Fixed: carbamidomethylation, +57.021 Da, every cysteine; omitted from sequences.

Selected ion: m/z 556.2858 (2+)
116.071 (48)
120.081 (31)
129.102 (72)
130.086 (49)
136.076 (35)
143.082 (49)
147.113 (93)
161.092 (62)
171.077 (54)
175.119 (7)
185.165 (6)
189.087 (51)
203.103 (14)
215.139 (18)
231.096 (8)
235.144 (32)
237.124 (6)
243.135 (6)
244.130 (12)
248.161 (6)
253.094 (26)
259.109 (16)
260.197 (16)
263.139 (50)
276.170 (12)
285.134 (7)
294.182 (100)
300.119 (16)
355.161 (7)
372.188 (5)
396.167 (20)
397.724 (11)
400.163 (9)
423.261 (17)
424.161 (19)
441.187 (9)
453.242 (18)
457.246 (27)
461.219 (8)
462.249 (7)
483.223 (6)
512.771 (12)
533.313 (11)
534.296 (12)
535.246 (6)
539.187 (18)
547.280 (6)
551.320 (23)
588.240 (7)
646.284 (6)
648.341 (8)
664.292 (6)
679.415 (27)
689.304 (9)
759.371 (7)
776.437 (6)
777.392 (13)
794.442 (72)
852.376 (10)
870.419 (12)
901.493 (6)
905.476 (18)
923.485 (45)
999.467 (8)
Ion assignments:
147.113  y1+ +K
260.197  y2+ +L
423.261  y3+ +Y
551.320  y4+ +Q
679.415  y5+ +K
794.442  y6+ +D
397.724  y6++
923.485  y7+ +E
462.249  y7++
512.771  y8++ +T
189.087  b2+ +ST
852.376  b7+
129.102  y1-H2O+
130.086  y1-NH3+
533.313  y4-H2O+
534.296  y4-NH3+
776.437  y6-H2O+
905.476  y7-H2O+
453.242  y7-H2O++
171.077  b2-H2O+
300.119  b3-H2O+
161.092  a2+
547.280  precursor-H2O++
203.103  internal TE-CO
231.096  internal TE
244.130  internal DK
372.188  internal DKQ
136.076  Imm-Y
First choice: STEDKQYLK, 0.99
Modified residues: none
Molecular formula: C48H78N12O18
Mass error: +1.2 ppm
Intensity explained: 55%
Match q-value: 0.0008
Precursor neutral mass: 1110.557 Da
Termini: one end was not made by the enzyme
Stretches of unproven order: none

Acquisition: Sample source (organism): Bombyx mori. Recorded for this sample: material: whole animal; time: egg, freshly laid (white); stage: egg. Protein digestion was performed with trypsin. How were the spectra acquired? On Orbitrap Exploris 480, using HCD.